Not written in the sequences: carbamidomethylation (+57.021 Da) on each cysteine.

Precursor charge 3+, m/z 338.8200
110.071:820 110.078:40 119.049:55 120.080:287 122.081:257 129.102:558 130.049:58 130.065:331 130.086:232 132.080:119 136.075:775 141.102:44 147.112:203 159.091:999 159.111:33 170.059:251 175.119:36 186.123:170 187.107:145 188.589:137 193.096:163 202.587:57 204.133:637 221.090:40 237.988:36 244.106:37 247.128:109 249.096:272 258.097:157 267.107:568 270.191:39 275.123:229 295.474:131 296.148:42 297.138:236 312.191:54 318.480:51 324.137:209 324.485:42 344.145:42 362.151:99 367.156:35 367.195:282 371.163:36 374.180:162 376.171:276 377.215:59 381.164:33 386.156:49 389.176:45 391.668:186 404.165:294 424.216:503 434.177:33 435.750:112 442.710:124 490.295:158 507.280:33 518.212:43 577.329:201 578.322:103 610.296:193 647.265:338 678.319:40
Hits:
1. [+43.0058]-SHHWGYGK | secure, 99%
Formula: C46H59N15O12; Calculated mass: 1013.4468 Da; Error: -8.5 ppm; Intensity explained: 56%; Precursor neutral mass: 1013.438 Da; Residues the ladder does not order: none
Peak identities: imm H = 110.07, y1-H2O = 129.10, y1-NH3 = 130.09, imm Y = 136.08, y1 = 147.11, imm W = 159.09, y2-H2O = 186.12, y2-NH3 = 187.11, int GY-CO = 193.10, y2 = 204.13, int GY = 221.09, int WG = 244.11, int HH-CO = 247.13, int HH = 275.12, y7^3+ = 295.47, y5-NH3^2+ = 297.14, y3 = 367.20, y6^2+ = 374.18, int HWG = 381.16, y4 = 424.22, y7^2+ = 442.71, y5 = 610.30

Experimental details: Species sampled: Homo sapiens. The digestion used trypsin. Which fragmentation method? HCD.